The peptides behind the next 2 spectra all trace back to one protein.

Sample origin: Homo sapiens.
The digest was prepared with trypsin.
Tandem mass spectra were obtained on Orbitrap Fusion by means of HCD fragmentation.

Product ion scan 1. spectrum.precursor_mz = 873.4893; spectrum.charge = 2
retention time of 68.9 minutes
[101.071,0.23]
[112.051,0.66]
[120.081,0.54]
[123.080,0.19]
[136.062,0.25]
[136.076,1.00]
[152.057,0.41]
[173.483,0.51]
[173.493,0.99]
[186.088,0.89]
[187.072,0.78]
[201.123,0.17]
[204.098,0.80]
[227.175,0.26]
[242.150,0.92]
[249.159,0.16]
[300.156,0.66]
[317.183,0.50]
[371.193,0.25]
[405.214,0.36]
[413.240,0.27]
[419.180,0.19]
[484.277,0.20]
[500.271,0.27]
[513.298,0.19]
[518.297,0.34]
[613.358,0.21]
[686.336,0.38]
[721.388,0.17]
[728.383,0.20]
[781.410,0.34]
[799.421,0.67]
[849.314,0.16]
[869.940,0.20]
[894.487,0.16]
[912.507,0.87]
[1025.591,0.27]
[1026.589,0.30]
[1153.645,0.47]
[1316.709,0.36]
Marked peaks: 204.10 [y2]; 317.18 [y3]; 721.39 [y6]; 300.16 [b3]; 413.24 [b4]; 484.28 [b5]; 686.34 [b7]; 799.42 [b8]; 912.51 [b9]; 1025.59 [b10]; 1153.65 [b11]; 1316.71 [b12]; 186.09 [y2-H2O]; 187.07 [y2-NH3]; 781.41 [b8-H2O]; 894.49 [b9-H2O]; 227.18 [LL internal]; 242.15 [LQ internal]; 371.19 [ADLA internal]; 405.21 [LQY internal]; 518.30 [LLQY internal]; 101.07 [imm(Q)]; 136.08 [imm(Y)]; 1026.59 [b10 M+1]
Best candidate: LADLASDLLLQYLLQG, probability 99%

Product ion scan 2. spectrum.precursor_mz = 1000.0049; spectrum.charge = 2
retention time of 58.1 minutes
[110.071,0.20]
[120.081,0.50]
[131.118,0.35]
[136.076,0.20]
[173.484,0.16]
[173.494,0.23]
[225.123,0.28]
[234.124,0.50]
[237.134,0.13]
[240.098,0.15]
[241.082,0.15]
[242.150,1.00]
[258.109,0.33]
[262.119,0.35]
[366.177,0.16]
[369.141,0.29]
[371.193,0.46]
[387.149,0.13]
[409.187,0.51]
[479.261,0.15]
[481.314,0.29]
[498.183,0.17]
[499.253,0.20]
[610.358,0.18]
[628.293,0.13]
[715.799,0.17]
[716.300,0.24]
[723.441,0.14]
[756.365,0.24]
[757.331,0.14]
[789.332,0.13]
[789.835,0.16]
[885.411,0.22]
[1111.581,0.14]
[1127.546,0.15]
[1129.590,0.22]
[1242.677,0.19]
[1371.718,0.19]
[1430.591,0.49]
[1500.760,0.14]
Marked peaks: 481.31 [y4]; 610.36 [y5]; 723.44 [y6]; 1129.59 [y9]; 1242.68 [y10]; 1371.72 [y11]; 1500.76 [y12]; 242.15 [b2]; 371.19 [b3]; 499.25 [b4]; 628.29 [b5]; 757.33 [b6]; 1111.58 [y9-H2O]; 225.12 [b2-NH3]; 237.13 [HV internal]; 240.10 [QE-H2O internal]; 258.11 [QE internal]; 366.18 [EHV internal]; 369.14 [EQE-H2O internal]; 387.15 [EQE internal]; 479.26 [IEHV internal]; 110.07 [imm(H)]; 136.08 [imm(Y)]
Best candidate: LQEQEELENYIEHVLL, probability 99%

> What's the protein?
Neurosecretory protein VGF (VGF, O15240).

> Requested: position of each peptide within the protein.
LADLASDLLLQYLLQG (324-339), LQEQEELENYIEHVLL (597-612).

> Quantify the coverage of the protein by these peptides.
The covered part amounts to 32 of 615 residues (5%).